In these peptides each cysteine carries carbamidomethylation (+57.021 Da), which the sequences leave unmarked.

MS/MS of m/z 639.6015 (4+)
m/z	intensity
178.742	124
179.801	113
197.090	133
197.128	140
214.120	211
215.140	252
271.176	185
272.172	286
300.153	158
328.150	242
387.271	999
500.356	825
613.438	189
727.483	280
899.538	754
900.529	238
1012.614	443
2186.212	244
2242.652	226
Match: VNPTELEQYNIEILGDNLIVIR
Certainty: 0.90
Mods: none
Monoisotopic mass: 2554.3643 Da
Error: +4.9 ppm
Intensity explained: 71%
Bonds covered: 7 of 21
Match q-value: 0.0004
Stretches of unproven order: V1-N2, P3-I13, G15-D16, V20-R22
Interpreted peaks: 197.090 b2-NH3+, 214.120 b2+, 271.176 y2-NH3+, 328.150 int(PTE), 387.271 y3+, 500.356 y4+, 613.438 y5+, 727.483 y6+, 899.538 y8+, 1012.614 y9+

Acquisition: The proteins underwent trypsin digestion. Fragmentation = HCD.